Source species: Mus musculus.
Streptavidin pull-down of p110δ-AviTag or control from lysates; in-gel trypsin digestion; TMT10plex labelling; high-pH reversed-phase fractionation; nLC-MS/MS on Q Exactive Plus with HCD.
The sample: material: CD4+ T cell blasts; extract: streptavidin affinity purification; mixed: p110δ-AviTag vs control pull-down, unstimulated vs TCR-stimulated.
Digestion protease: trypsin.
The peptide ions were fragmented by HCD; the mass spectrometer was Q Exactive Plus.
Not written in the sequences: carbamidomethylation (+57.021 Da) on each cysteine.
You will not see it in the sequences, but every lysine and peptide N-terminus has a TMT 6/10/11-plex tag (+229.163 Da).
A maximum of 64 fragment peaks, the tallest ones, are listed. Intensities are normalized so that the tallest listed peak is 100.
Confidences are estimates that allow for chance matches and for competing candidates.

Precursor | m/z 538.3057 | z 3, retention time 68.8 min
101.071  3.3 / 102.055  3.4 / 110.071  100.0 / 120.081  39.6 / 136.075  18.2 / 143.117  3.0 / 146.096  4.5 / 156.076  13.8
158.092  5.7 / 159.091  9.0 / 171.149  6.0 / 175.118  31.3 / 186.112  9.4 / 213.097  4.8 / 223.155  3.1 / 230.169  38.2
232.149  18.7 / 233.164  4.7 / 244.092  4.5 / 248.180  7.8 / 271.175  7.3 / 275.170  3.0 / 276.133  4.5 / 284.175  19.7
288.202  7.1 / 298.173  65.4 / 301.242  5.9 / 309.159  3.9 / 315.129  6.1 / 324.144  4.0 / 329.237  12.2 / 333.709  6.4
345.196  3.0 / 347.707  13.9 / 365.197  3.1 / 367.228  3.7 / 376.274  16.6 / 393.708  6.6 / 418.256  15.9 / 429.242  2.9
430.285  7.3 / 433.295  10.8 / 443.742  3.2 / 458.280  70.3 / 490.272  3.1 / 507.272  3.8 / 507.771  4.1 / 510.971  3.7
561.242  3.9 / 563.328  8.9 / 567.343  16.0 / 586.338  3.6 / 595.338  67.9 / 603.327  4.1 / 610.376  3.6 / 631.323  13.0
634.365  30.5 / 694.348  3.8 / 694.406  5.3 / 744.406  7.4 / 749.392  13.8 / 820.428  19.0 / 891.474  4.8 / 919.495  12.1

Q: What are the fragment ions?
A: 175.118 [y1], 288.202 [y2], 563.328 [y5], 634.365 [y6], 749.392 [y7], 820.428 [y8], 919.495 [y9], 329.237 [b1], 458.280 [b2], 595.338 [b3], 298.173 [b3(2+)], 694.406 [b4], 347.707 [b4(2+)], 490.272 [b7(2+)], 158.092 [y1-17], 271.175 [y2-17], 301.242 [a1], 430.285 [a2], 567.343 [a3], 244.092 [internal DAG], 276.133 [internal GAF], 315.129 [internal ADAG], 102.055 [immonium E], 110.071 [immonium H], 120.081 [immonium F], 230.169 [cleaved tag]

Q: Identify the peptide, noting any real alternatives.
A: VEHVVADAGAFLR [0.99]

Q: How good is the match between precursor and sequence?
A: Calculation gives m/z 538.3051, hence an error of +1.0 ppm.

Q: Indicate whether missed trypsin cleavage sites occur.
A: None present.

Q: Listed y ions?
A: y1, y2, y5, y6, y7, y8 and y9.

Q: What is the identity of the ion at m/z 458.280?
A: m/z 458.280 is due to b2, that is, the first 2 residues (VE), charge 1+.